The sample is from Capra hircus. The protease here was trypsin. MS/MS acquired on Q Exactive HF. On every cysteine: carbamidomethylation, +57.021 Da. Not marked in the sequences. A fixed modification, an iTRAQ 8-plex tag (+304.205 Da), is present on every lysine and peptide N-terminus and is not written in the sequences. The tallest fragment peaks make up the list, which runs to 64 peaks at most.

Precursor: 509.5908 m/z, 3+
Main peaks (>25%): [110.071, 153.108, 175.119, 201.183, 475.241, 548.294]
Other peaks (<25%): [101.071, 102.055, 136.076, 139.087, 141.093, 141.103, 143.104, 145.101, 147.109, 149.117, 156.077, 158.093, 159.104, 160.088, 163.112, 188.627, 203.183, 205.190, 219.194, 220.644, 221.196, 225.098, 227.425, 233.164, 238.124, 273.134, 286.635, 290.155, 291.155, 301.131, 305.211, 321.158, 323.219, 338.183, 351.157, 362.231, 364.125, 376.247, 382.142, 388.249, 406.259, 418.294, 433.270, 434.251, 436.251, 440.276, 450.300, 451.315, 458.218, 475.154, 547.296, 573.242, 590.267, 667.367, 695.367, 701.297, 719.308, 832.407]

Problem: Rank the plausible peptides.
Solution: AGDFLEN(deam)HYR, probability 99%

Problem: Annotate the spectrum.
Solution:
b3	548.294
y3	475.241
immonium H	110.071
y1	175.119
y5	719.308
b1	376.247
b4	695.367
immonium E	102.055
y4	590.267
y2	338.183
intact tag	305.211
a4	667.367
b2	433.270
y3(2+)	238.124
immonium Y	136.076
y3-NH3	458.218
y1-NH3	158.093
HY internal	301.131
y5-H2O	701.297
y2-NH3	321.158
y5-H2O(2+)	351.157
HY-CO internal	273.134
y4-NH3	573.242

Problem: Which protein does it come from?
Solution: Complement C3 (C3, Q2UVX4, Bos taurus), residues 1171 to 1180.

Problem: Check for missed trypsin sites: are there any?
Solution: Zero missed sites.